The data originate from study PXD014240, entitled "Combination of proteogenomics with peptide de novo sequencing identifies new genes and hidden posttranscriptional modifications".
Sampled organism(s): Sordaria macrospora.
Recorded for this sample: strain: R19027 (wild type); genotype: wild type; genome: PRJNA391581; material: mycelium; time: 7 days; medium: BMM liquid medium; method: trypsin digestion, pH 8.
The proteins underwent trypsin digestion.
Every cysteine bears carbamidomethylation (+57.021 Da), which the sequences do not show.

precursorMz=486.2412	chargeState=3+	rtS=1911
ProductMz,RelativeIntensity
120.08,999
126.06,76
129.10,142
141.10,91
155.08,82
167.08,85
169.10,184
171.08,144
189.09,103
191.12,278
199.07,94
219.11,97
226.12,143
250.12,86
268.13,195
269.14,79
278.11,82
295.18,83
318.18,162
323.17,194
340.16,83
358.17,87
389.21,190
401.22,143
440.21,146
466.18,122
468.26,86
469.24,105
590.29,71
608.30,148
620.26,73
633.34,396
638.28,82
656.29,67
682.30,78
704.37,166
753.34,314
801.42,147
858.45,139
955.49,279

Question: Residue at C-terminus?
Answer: It is lysine (K).

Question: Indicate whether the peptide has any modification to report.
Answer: Nope.

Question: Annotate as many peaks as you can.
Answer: immonium F at 120.08; y1-H2O at 129.10; int(PA-CO) at 141.10; int(PG) at 155.08; int(PA) at 169.10; a2 at 189.09; int(AF-CO) at 191.12; b2-H2O at 199.07; int(AF) at 219.11; int(GPA) at 226.12; y3 at 318.18; int(PGPA) at 323.17; int(PAGN) at 340.16; y4 at 389.21; y8 2+ at 401.22; int(PSTPG) at 440.21; y5-NH3 at 469.24; y6 at 633.34; b7-H2O at 638.28; b7 at 656.29; y7 at 704.37; b8 at 753.34; y8 at 801.42; y9 at 858.45; y10 at 955.49

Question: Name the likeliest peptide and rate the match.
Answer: ESPSTPGPAFPAGNK (high, 99%)

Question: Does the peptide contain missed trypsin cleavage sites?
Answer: Missed cleavages: none.